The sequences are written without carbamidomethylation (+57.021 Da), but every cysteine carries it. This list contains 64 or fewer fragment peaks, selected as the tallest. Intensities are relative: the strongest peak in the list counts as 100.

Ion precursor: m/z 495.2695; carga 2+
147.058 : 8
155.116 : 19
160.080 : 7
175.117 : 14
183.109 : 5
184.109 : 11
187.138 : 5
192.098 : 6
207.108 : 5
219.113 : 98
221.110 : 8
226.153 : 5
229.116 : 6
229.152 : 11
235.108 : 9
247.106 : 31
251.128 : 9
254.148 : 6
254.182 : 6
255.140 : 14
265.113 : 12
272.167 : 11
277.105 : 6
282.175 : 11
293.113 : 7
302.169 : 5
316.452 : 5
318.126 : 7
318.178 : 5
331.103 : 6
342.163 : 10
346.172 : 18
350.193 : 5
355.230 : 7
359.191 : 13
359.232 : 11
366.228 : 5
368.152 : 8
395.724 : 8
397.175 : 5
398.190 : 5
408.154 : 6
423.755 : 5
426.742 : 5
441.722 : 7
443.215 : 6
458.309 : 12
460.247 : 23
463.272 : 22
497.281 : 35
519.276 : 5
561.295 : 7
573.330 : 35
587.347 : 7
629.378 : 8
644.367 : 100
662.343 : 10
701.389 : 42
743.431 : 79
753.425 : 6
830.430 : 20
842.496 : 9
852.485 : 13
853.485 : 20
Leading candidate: M[Oxidation]VVALTSPR
Posterior probability: 0.99
Modified residues: oxidation on M1 | Elemental formula: C42H76N12O13S | Calculated monoisotopic mass: 988.5376 Da | Error: -13.2 ppm | Explained intensity: 54% | Bond coverage: 8 of 8 | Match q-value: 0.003 | Order taken from the database: none
Fragment annotation:
175.117  y1
183.109  b2-CH4SO
219.113  a2
247.106  b2
255.140  y2-NH3
272.167  y2
282.175  b3-CH4SO
302.169  int. LTS
318.178  a3
342.163  y3-NH3
346.172  b3
359.191  y3
443.215  y4-NH3
460.247  y4
463.272  precursor-CH4SO++
573.330  y5
644.367  y6
743.431  y7
842.496  y8

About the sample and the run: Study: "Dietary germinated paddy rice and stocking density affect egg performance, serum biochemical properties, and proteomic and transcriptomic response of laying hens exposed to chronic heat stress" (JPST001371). The sample was taken from Gallus gallus. Laying hens under chronic cyclic heat stress were raised at low or high stocking density and fed diets with 0, 74 or 148 g/kg germinated paddy rice in a 2 × 3 factorial design. Serum was sampled at 0, 7 and 14 weeks and analysed by shotgun proteomics to find proteins responding to density and diet. Sample details: strain: Hy-line Brown; material: serum; heat stress: chronic cyclic 27-35 °C; method: nanoLC-MS/MS Q-TOF positive mode. Digest: trypsin.